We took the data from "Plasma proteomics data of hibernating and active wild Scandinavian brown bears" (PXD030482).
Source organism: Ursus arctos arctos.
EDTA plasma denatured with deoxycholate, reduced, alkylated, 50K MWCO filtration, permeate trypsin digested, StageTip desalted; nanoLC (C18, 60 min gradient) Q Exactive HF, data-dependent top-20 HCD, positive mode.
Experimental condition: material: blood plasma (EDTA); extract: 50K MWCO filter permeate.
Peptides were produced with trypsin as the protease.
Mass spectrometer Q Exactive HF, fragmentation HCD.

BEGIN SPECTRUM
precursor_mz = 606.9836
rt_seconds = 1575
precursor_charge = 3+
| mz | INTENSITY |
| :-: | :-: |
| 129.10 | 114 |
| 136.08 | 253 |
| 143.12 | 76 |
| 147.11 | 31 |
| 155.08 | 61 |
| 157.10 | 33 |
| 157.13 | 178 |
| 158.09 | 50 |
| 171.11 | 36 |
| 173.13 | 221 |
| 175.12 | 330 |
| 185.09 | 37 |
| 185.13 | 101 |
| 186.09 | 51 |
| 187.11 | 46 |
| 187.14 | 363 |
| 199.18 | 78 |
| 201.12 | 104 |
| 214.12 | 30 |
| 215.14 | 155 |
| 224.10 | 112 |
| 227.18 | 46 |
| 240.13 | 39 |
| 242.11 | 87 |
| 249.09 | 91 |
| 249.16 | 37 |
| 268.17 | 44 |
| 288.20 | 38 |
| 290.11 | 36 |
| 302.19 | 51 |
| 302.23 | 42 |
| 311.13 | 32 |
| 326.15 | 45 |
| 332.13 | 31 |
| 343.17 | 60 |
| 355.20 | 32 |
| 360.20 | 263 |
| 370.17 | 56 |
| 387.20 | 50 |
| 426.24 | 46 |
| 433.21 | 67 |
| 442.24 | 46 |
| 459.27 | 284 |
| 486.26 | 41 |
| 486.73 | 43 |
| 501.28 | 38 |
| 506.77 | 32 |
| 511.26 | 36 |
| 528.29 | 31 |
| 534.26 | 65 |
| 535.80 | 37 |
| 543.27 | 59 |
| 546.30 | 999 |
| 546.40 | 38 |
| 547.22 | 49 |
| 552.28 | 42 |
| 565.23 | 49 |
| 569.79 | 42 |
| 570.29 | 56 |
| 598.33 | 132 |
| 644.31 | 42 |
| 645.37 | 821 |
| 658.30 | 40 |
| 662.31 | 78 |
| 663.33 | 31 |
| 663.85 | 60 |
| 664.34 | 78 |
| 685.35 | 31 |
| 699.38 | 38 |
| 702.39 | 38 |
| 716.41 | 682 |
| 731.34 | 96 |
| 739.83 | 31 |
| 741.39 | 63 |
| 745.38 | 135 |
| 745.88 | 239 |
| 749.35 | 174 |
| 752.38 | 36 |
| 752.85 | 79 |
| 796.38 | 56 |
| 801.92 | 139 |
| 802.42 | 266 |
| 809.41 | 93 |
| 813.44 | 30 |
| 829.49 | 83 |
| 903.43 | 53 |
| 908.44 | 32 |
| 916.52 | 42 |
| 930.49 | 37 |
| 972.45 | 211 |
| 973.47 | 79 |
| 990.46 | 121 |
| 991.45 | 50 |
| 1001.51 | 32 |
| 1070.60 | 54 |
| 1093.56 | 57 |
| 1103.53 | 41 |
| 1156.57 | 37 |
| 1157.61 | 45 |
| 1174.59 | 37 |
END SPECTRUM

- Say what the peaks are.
  546.30 y5, 645.37 y6, 716.41 y7, 187.14 int IT-CO, 175.12 y1, 459.27 y4, 360.20 y3, 173.13 int SL-CO, 972.45 b10-H2O, 157.13 a2, 749.35 b7, 215.14 int IT, 990.46 b10, 129.10 int VG-CO, 224.10 int SPG-H2O, 201.12 int SL, 185.13 b2, 731.34 b7-H2O, 809.41 y16-NH3++, 249.09 int TM(ox), 242.11 int SPG, 829.49 y8, 662.31 b6, 143.12 int AV-CO, 433.21 b4, 534.26 b5, 155.08 int PG, 343.17 y3-NH3, 370.17 int QSPG, 1070.60 y11, 903.43 b9, 186.09 int GQ, 158.09 y1-NH3, 442.24 y4-NH3, 187.11 int VS, 268.17 b3-H2O, 644.31 b6-H2O, 916.52 y9, 1103.53 b11, 699.38 y7-NH3, 1174.59 b12, 535.80 y11++, 185.09 int SP, 1156.57 b12-H2O, 171.11 int AV, 157.10 int VG, 685.35 y14-NH3++, 528.29 y5-H2O

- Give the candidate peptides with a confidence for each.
  AITM(ox)TQSPGSLAVSVGQR
Probability correct: 0.99
Alternative assignments: n/a

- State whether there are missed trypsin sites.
  Missed sites: 0.

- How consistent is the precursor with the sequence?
  The calculated m/z comes out at 606.9841, for an error of -0.9 ppm.

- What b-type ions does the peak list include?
  b2, b4, b5, b6, b7, b9, b10, b11 and b12.

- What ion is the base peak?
  That peak, m/z 546.30, is y5: the last 5 residues (SVGQR), charge 1+.